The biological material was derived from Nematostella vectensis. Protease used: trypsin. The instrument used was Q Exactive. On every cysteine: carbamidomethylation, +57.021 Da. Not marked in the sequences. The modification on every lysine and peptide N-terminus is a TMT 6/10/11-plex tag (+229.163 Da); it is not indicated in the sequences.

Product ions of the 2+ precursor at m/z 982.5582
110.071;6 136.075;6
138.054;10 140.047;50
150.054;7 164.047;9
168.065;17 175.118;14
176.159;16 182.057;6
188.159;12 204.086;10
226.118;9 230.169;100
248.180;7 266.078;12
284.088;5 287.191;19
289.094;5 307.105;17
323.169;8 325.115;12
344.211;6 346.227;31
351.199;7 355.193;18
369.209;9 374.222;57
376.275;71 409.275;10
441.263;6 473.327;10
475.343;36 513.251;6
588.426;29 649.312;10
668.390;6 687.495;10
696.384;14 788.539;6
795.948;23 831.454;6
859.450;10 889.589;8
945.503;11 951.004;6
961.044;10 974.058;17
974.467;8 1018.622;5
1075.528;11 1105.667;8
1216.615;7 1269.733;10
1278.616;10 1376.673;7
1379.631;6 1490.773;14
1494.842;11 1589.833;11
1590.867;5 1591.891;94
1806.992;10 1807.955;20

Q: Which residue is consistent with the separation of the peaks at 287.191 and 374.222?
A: With a residue mass of 87.032, serine (S) matches the gap of 87.031.

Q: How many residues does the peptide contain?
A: The peptide is 14 residues long.

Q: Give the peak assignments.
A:
* 136.075 = imm(Y)
* 230.169 = intact tag
* 287.191 = b1
* 323.169 = internal PPQ
* 346.227 = a2
* 374.222 = b2
* 376.275 = y1
* 475.343 = y2
* 588.426 = y3
* 668.390 = a5
* 687.495 = y4
* 696.384 = b5
* 788.539 = y5
* 795.948 = y12++
* 831.454 = a6
* 859.450 = b6
* 889.589 = y6
* 1018.622 = y7
* 1075.528 = b8
* 1105.667 = y8
* 1376.673 = b11

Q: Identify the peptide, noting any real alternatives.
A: GSPPQYSETTVIVK (firm, 99%)